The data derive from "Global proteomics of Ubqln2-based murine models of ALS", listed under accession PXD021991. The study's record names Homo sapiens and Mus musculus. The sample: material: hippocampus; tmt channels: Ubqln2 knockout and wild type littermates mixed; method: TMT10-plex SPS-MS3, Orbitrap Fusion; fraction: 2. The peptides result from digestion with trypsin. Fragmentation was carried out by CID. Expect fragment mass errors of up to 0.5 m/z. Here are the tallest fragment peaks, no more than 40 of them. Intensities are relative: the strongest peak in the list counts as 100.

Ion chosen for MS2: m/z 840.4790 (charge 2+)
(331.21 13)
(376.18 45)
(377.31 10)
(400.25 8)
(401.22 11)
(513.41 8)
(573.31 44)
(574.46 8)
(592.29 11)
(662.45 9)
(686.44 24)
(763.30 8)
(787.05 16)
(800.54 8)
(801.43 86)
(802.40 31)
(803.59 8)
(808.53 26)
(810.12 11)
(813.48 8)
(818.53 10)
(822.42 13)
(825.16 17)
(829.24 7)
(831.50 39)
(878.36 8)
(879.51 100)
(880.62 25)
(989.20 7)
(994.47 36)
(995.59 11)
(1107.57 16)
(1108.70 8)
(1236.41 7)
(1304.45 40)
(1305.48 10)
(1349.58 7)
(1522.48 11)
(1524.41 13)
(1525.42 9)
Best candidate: (+229.16)-TIELN(+0.98)STVTDK(+229.16)
Certainty: 99%
Calculated mass: 1678.9395 Da
Share of listed intensity explained: 71%
Bond coverage: 6 of 10
Protein: Protein piccolo (Pclo, Q9QYX7)
Position in protein: 1604-1614
Organism: Mus musculus
Labelled peaks: 376.18 -> y1+ +K(+229.16), 592.29 -> y3+ +TD, 879.51 -> y6+ +STV, 994.47 -> y7+ +N(+0.98), 1107.57 -> y8+ +L, 1349.58 -> y10+ +IE, 331.21 -> b1+ +(+229.16)-T, 573.31 -> b3+ +IE, 686.44 -> b4+ +L, 801.43 -> b5+ +N(+0.98), 1304.45 -> b10+, 831.50 -> precursor-H2O++, 377.31 -> y1+ M+1, 574.46 -> b3+ M+1, 802.40 -> b5+ M+1, 880.62 -> y6+ M+1, 995.59 -> y7+ M+1, 1108.70 -> y8+ M+1, 1305.48 -> b10+ M+1